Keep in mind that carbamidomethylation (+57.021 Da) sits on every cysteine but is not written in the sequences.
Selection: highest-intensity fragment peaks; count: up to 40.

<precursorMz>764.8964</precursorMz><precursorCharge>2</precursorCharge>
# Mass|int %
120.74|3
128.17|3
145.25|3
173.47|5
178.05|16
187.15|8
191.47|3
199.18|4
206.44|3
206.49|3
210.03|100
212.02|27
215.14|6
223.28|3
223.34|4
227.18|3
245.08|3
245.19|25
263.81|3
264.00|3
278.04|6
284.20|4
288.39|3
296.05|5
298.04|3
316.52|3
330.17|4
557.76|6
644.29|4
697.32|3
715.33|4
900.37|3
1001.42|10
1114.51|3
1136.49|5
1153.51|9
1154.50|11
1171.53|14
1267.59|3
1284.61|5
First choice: TLDEGQAGDNLGLLL
Confidence: almost certain
Could also be: n/a
Modifications: none
Elemental formula: C65H109N17O25
Precursor error: +0.1 ppm
Explained intensity: 35%
Residues whose order the peaks leave open: T1-L2, E4-Q6, G8-N10
Peaks accounted for: y2 = 245.19; b2 = 215.14; b3 = 330.17; b6 = 644.29; b7 = 715.33; b10 = 1001.42; b11 = 1114.51; b12 = 1171.53; b13 = 1284.61; y2-H2O = 227.18; b7-H2O = 697.32; b12-H2O = 1153.51; b12-NH3 = 1154.50; b13-NH3 = 1267.59; a2 = 187.15; int LGL = 284.20

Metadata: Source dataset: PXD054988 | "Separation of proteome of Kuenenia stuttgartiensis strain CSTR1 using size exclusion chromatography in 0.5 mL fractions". The sample material stems from Candidatus Kuenenia stuttgartensis. Conditions of this sample: run type: fraction series; strain: CSTR1; material: cell extract; extract: size exclusion fraction F3 (0.5 mL); fraction: F3. Proteins were cut into peptides with trypsin. The peptide ions were fragmented by HCD; the mass spectrometer was Orbitrap Fusion.